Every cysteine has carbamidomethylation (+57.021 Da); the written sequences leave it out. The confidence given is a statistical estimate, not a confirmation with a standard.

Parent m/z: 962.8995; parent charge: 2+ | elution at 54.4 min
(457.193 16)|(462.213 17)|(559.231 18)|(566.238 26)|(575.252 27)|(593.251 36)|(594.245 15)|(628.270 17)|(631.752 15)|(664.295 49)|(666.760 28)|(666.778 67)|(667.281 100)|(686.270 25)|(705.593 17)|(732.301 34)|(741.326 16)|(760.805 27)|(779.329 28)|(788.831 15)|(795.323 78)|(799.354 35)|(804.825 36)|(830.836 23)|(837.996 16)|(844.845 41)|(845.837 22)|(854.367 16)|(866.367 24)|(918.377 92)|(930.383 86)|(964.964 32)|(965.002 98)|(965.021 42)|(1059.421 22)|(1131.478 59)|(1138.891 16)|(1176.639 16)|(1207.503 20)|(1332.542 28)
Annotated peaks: 462.213 is y5+; 593.251 is y6+; 664.295 is y7+; 795.323 is y8+; 866.367 is y9+; 686.270 is b7+; 799.354 is b8+; 930.383 is b9+; 1059.421 is b10+; 1332.542 is b13+; 666.778 is b13++; 732.301 is b14++; 760.805 is b15++; 918.377 is b18++; 575.252 is y6-H2O+; 844.845 is b17-H2O++; 667.281 is b13++ M+1
Rank 1: ASSHSTDLMEAMAMGSVEA - 99%
Mods: none | Calculated monoisotopic mass: 1923.8012 Da | Precursor error: -8.7 ppm | Share of listed intensity explained: 56% | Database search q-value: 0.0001 | Neutral mass: 1923.784 Da | Residues whose order the peaks leave open: A1-D7, S16-E18

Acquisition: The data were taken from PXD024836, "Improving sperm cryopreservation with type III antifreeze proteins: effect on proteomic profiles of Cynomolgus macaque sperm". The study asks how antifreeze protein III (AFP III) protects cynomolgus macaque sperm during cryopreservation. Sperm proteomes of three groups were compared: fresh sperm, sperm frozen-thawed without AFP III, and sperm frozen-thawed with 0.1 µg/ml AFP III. Recorded for this sample: organism: Macaca fascicularis; material: sperm. Proteolysis was carried out with trypsin. Spectra were acquired on timsTOF Pro.